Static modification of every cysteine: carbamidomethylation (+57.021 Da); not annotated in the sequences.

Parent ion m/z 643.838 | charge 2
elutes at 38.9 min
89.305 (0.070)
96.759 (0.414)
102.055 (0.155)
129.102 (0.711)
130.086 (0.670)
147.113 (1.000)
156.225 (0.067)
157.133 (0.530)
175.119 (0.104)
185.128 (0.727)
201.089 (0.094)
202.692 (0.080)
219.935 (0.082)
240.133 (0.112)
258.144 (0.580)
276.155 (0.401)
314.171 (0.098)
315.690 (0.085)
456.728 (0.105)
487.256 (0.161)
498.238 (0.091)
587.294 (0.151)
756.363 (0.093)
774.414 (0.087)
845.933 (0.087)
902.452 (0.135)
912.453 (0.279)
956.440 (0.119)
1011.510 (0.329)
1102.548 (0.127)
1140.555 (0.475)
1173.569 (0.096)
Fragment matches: 147.113 y1 | 276.155 y2 | 774.414 y6 | 902.452 y7 | 487.256 y8^2 | 1102.548 y9 | 1173.569 y10 | 587.294 y10^2 | 185.128 b2 | 314.171 b3 | 912.453 b8 | 456.728 b8^2 | 1011.510 b9 | 1140.555 b10 | 129.102 y1-18 | 130.086 y1-17 | 258.144 y2-18 | 157.133 a2 | 201.089 int(AE) | 102.055 imm E
First choice: IAEAQRENVEK (confidence 99%)
PTMs: none
Calculated mass: 1285.6626 Da
Bonds covered: 8 of 10
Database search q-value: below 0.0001
Source protein: Syntaxin (TRIADDRAFT_66403, B3S2K7)

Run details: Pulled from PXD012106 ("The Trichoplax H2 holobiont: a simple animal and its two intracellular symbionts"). The sample material stems from Trichoplax sp. H2. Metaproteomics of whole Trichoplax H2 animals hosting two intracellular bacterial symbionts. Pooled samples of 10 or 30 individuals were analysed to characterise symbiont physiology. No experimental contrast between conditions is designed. Recorded for this sample: material: whole animals. The sample was digested using trypsin. Setup: Q Exactive, HCD.